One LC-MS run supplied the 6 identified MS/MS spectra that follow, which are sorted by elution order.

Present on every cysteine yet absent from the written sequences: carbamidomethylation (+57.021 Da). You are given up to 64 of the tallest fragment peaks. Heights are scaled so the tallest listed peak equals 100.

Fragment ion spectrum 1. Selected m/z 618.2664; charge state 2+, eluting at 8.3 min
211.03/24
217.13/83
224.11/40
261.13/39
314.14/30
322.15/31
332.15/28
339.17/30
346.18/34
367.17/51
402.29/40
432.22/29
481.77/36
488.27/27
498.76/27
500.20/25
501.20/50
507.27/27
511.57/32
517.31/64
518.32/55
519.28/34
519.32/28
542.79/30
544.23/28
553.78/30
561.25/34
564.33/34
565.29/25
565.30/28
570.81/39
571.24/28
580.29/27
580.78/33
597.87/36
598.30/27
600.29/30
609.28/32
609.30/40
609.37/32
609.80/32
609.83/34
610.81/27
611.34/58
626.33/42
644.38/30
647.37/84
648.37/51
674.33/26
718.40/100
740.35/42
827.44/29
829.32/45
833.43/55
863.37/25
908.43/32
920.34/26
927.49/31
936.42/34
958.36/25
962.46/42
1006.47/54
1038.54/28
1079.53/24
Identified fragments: 481.77 (y8++), 500.20 (b5-H2O+), 553.78 (y10++), 571.24 (b6-H2O+), 609.30 (p-H2O++), 647.37 (y5+), 718.40 (y6+), 829.32 (b8-H2O+), 833.43 (y7+), 958.36 (b9-H2O+), 962.46 (y8+)
Best match: EGSEDAEEEIK [very strong, 99%]
Mass error: -1.5 ppm
Intensity explained: 21%
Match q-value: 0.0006
Order taken from the database: G2-S3, E7-K11

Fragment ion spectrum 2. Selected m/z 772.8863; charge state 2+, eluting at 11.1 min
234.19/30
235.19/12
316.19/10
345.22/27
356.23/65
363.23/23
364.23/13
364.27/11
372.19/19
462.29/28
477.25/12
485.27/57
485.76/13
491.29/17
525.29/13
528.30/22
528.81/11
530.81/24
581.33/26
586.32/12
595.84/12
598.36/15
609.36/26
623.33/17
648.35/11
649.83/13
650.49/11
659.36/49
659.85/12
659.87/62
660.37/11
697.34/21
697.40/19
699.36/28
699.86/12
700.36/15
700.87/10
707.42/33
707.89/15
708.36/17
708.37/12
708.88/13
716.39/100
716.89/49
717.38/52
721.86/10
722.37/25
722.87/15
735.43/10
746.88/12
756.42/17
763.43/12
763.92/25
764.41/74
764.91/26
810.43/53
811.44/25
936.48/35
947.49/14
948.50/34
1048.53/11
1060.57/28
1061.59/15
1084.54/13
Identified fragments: 234.19 (y2+), 345.22 (y3-H2O+), 356.23 (b3+), 363.23 (y3+), 462.29 (y4+), 485.27 (b4+), 530.81 (y9++), 581.33 (b5-NH3+), 598.36 (b5+), 609.36 (y5+), 659.36 (y11++), 716.39 (y12++), 735.43 (b6+), 763.92 (p-H2O++), 810.43 (y7+), 811.44 (y7+ isotope), 936.48 (b8+), 947.49 (y8+), 1060.57 (y9+), 1061.59 (y9+ isotope)
Best match: INQELHNSFVESK [very strong, 99%]
Mass error: -3.2 ppm
Intensity explained: 44%
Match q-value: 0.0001
Order taken from the database: N7-S8, S12-K13

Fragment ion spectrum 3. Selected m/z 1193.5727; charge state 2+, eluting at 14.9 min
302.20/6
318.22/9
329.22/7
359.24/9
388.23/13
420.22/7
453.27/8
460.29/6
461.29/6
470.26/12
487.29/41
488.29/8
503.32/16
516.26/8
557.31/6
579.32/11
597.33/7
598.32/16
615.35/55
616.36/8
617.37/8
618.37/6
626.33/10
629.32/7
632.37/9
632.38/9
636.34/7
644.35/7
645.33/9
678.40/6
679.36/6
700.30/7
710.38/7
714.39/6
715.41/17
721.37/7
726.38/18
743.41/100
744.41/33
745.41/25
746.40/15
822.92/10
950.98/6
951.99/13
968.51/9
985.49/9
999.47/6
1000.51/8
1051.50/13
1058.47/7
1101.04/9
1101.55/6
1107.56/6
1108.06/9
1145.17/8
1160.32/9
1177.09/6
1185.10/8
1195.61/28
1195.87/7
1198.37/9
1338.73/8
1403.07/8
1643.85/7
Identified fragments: 388.23 (b4+), 470.26 (b5-NH3+), 487.29 (b5+), 488.29 (b5+ isotope), 503.32 (y4+), 597.33 (b6-H2O+), 598.32 (b6-NH3+), 615.35 (b6+), 616.36 (b6+ isotope), 617.37 (y5+), 715.41 (a7+), 726.38 (b7-NH3+), 743.41 (b7+), 744.41 (b7+ isotope), 746.40 (y6+), 968.51 (b9+), 1643.85 (y14+)
Best match: VSSNVQQPQQQLGDMENNLEK [strong, 90%]
Mass error: +3.3 ppm
Intensity explained: 48%
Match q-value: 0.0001
Order taken from the database: V1-N4, P8-Q9, Q10-M15, N18-K21

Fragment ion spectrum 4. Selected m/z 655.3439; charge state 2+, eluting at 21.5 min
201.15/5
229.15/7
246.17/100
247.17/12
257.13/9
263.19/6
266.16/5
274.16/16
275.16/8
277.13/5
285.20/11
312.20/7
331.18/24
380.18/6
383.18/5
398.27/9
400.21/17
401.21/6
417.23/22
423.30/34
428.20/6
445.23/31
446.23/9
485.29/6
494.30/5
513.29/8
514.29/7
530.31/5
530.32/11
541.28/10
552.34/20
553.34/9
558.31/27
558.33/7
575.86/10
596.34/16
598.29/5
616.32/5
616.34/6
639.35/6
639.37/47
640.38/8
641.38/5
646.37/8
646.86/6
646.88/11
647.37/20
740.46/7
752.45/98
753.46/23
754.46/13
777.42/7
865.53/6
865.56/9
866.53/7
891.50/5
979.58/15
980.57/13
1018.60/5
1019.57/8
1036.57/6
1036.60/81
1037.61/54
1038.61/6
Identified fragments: 246.17 (a2+), 257.13 (b2-NH3+), 274.16 (b2+), 331.18 (b3+), 417.23 (a4+), 423.30 (y3+), 428.20 (b4-NH3+), 445.23 (b4+), 446.23 (b4+ isotope), 530.32 (a5+), 541.28 (b5-NH3+), 552.34 (y4+), 553.34 (y4+ isotope), 558.31 (b5+), 639.37 (y5+), 640.38 (y5+ isotope), 646.37 (p-H2O++), 740.46 (b7-H2O+), 752.45 (y6+), 753.46 (y6+ isotope), 865.56 (y7+), 979.58 (y8+), 1018.60 (y9-H2O+), 1019.57 (y9-NH3+), 1036.60 (y9+), 1037.61 (y9+ isotope)
Best match: CIGNILSEYIK [very strong, 99%]
Mass error: -1.2 ppm
Intensity explained: 70%
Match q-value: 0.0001
Order taken from the database: C1-I2, Y9-K11

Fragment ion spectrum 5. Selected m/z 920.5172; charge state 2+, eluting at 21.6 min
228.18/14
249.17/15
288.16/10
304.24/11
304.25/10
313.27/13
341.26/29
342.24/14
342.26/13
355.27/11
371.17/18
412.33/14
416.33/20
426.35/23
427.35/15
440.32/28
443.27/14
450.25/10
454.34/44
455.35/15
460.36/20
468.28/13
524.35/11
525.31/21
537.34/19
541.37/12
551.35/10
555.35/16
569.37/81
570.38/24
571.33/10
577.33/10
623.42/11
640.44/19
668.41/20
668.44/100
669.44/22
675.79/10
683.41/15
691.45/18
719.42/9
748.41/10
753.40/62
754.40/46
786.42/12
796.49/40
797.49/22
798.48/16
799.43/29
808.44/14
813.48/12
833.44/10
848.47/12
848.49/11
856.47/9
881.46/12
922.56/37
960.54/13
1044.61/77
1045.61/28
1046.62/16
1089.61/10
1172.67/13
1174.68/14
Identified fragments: 228.18 (b3+), 313.27 (a4+), 341.26 (b4+), 426.35 (a5+), 443.27 (y4-NH3+), 454.34 (b5+), 455.35 (b5+ isotope), 460.36 (y4+), 541.37 (a6+ or y5-H2O+), 551.35 (b6-H2O+), 569.37 (b6+), 570.38 (b6+ isotope), 640.44 (a7+), 668.44 (b7+), 669.44 (b7+ isotope), 796.49 (b8+), 797.49 (b8+ isotope), 848.47 (y7+), 1044.61 (y9+), 1045.61 (y9+ isotope), 1172.67 (y10+)
Best match: VGALLDVQPVCEVTVIK [very strong, 99%]
Mass error: +1.2 ppm
Intensity explained: 47%
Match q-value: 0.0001
Order taken from the database: V1-A3, P9-V10, C11-V13, T14-K17

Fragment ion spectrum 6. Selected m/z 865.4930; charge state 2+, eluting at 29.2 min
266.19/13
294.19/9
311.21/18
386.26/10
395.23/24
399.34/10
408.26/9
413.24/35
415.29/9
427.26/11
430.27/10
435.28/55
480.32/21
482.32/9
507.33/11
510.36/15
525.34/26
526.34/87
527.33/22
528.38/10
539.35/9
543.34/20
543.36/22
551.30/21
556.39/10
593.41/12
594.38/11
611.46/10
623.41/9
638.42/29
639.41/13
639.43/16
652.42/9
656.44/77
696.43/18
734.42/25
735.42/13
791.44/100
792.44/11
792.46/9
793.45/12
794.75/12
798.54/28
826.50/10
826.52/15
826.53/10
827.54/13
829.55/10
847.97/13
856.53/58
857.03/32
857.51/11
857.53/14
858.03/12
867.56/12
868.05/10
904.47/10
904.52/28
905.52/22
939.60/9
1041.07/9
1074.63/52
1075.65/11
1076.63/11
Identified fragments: 311.21 (b3-H2O+), 413.24 (b4-NH3+), 430.27 (b4+), 435.28 (y3+), 525.34 (b5-H2O+), 526.34 (b5-NH3+), 527.33 (b5-NH3+ isotope), 543.36 (b5+), 638.42 (b6-H2O+), 656.44 (b6+), 696.43 (b7-NH3+), 734.42 (y6+), 735.42 (y6+ isotope), 791.44 (y7+), 792.44 (y7+ isotope), 826.52 (b8+), 856.53 (p-H2O++), 904.52 (y8+), 939.60 (b9+), 1074.63 (y10+), 1075.65 (y10+ isotope)
Best match: QTVTLIGILGAIDPYR [strong, 90%]
Mass error: -3.5 ppm
Intensity explained: 56%
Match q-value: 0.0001
Order taken from the database: Q1-T4, G7-I8, A11-D13, P14-R16

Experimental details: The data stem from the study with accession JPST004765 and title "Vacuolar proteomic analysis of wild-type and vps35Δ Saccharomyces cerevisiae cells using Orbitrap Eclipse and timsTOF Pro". Organism(s): Saccharomyces cerevisiae. Experimental condition: strain: BY4741; material: isolated vacuoles; genotype: vps35 deletion; time: stationary phase. Digest: trypsin. Fragment masses are of low resolution, good to about 0.5 m/z.